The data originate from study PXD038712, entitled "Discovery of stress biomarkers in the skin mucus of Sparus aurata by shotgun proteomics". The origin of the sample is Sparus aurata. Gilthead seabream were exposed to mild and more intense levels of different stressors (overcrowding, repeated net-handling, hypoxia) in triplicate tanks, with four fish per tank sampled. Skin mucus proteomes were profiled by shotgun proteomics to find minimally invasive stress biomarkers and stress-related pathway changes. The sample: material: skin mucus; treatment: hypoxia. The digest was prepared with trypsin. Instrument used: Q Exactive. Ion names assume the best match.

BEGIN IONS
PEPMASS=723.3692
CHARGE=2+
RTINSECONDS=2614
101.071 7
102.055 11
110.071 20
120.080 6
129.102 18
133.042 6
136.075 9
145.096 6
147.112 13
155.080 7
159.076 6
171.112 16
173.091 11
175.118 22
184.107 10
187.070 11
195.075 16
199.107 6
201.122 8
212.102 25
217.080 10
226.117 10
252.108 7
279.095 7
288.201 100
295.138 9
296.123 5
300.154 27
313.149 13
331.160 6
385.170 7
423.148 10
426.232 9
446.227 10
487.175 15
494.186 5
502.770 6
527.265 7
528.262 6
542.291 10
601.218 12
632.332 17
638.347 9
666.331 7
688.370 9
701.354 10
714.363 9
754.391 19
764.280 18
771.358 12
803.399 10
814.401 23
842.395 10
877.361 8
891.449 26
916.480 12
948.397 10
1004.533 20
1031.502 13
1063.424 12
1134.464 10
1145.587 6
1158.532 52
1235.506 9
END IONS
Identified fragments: [(175.118, "y1"), (288.201, "y2"), (632.332, "y6"), (814.401, "b7"), (1158.532, "b11"), (212.102, "b2-H2O"), (714.363, "parent-H2O++"), (300.154, "int(LAD)"), (101.071, "immonium Q"), (102.055, "immonium E")]
ID: TQRELADAASDLR
Confidence: 0.90
Other possibilities: none
Mods: none
Formula: C58H100N20O23
Calculated mass: 1444.7270 Da
Explained intensity: 34%
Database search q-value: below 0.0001
Protein: Periplakin (PPL, A0A671V0I1)
Precursor neutral mass: 1444.724 Da